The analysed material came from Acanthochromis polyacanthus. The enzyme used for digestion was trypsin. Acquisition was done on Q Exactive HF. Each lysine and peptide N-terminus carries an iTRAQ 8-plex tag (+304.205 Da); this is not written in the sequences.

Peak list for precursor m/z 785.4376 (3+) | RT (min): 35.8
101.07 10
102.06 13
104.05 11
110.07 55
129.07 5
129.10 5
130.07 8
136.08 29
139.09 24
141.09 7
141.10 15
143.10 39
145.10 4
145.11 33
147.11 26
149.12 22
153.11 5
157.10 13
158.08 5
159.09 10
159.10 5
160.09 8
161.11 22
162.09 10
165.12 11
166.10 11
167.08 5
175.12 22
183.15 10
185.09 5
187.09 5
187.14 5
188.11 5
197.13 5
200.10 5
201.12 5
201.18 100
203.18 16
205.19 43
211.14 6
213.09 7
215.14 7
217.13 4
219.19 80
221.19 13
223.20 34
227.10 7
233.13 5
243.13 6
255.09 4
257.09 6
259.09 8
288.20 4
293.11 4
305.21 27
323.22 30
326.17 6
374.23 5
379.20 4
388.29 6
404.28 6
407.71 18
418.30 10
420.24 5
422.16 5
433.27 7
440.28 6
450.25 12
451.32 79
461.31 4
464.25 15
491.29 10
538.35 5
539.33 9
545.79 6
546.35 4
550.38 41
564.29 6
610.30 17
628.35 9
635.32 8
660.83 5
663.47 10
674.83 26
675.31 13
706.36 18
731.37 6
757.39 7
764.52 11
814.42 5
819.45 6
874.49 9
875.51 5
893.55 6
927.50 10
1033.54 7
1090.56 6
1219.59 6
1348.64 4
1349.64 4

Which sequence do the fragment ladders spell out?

The precursor has m/z 785.4376 and charge 3+, which gives a neutral mass of 2353.291 Da.

Reading from the C-terminal end, the y series starts at water plus a proton (19.018):
y1 451.32: +432.30 = K(+304.21)
y2 550.38: +99.06 = V
y3 663.47: +113.09 = L/I
y4 764.52: +101.05 = T
y5 893.55: +129.03 = E
Delta (MH+ - last y): 1460.75 = residues not identified by this step

b-ion series, N-terminus onward, starting at 1.007 (a proton):
b1 491.29: +490.28 = W with the terminal +304.21
b2 628.35: +137.06 = H
b3 757.39: +129.04 = E
b4 814.42: +57.03 = G
b5 927.50: +113.08 = L/I
b6 1090.56: +163.06 = Y
b7 1219.59: +129.03 = E
b8 1348.64: +129.05 = E

b 1348.64 plus y 893.55 differs from the neutral mass plus two protons by 113.12 = L/I

Spectrum assigned to WHEGLYEELETLVK (calc. 2353.278 Da). Caveat: nothing in these steps tells L from I.

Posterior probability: 90%
Explained peaks:
y1 451.32
y2 550.38
y3 663.47
y4 764.52
y5 893.55
b1 491.29
b2 628.35
b3 757.39
b3^2 379.20
b4 814.42
b4^2 407.71
b5 927.50
b5^2 464.25
b6 1090.56
b6^2 545.79
b7 1219.59
b7^2 610.30
b8 1348.64
b8^2 674.83
b9^2 731.37
internal YEE 422.16
imm E 102.06
imm H 110.07
imm Y 136.08
imm W 159.09
tag ion 305.21
b8+i 1349.64